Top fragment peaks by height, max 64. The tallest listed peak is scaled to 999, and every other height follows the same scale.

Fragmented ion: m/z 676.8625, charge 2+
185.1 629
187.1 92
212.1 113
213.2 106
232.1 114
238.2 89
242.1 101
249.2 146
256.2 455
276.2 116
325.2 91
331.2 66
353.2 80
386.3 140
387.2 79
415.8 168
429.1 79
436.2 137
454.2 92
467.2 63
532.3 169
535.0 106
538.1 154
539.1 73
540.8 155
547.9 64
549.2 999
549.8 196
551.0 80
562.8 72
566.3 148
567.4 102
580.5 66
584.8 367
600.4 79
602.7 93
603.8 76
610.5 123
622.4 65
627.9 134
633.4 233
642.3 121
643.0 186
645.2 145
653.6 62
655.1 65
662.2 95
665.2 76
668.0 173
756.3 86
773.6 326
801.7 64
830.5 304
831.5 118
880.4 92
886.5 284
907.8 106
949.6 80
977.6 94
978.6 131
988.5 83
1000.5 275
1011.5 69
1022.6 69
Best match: SPAPNIQLQQEK (confidence 99%)
Mods: none
Chemical formula: C58H97N17O20
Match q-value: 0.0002
Protein match: Serine/threonine-protein kinase MRCK gamma (Cdc42bpg, Q80UW5)
Assigned peaks: [(549.2, "y(9)(2+)"), (185.1, "b(2)"), (256.2, "b(3)"), (584.8, "y(10)(2+)"), (773.6, "y(6)"), (886.5, "y(7)"), (1000.5, "y(8)"), (633.4, "y(11)(2+)"), (668.0, "precursor-H2O(2+)"), (532.3, "y(4)"), (276.2, "y(2)"), (325.2, "a(4)"), (238.2, "b(3)-H2O"), (353.2, "b(4)"), (949.6, "b(9)"), (580.5, "b(6)"), (467.2, "b(5)")]

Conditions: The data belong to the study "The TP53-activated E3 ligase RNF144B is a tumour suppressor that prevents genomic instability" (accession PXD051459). The sample was obtained from Mus musculus. Sample conditions: material: oncogene-expressing (E1A, HRas G12V) mouse embryonic fibroblasts; genotype: control shRNA (Renilla); medium: DMEM with 10% FBS. The proteins underwent trypsin digestion. Mass spectrometer: Orbitrap Eclipse. Fragmentation method: HCD. Fragment m/z values are accurate only to about 0.5.